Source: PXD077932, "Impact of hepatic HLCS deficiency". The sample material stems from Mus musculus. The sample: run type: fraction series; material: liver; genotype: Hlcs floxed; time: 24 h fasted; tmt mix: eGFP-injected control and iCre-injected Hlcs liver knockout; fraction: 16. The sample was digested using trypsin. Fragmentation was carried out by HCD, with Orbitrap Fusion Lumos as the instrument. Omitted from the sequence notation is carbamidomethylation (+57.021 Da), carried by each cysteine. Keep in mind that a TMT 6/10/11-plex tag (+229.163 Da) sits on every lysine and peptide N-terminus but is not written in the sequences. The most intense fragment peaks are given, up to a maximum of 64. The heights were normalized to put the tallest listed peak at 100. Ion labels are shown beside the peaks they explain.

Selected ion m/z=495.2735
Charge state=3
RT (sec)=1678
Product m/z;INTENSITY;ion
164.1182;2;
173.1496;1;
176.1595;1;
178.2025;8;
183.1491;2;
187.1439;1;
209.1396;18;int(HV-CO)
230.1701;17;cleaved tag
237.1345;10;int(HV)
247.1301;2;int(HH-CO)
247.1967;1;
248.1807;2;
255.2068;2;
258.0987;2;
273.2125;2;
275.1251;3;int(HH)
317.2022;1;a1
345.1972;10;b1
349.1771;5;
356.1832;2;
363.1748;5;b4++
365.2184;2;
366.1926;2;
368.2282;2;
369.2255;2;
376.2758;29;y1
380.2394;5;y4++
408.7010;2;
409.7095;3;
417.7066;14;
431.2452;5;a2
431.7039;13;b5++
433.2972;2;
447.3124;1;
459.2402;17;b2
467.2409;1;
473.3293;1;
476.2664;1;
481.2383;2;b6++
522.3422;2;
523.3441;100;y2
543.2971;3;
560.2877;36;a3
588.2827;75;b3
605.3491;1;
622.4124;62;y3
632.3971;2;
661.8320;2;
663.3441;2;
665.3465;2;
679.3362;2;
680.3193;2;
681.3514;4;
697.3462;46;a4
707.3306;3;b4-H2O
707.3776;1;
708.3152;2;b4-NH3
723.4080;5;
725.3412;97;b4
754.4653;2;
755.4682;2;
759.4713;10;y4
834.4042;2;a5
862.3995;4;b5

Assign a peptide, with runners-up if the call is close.
1. DNEHHVFK, probability 0.99

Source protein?
Complement factor B (Cfb, P04186), residues 444 to 451; the same sequence is also encoded elsewhere (other genes: 1).

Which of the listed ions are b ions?
b1, b2, b3, b4, b5 and b6.

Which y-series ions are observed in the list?
y1, y2, y3 and y4.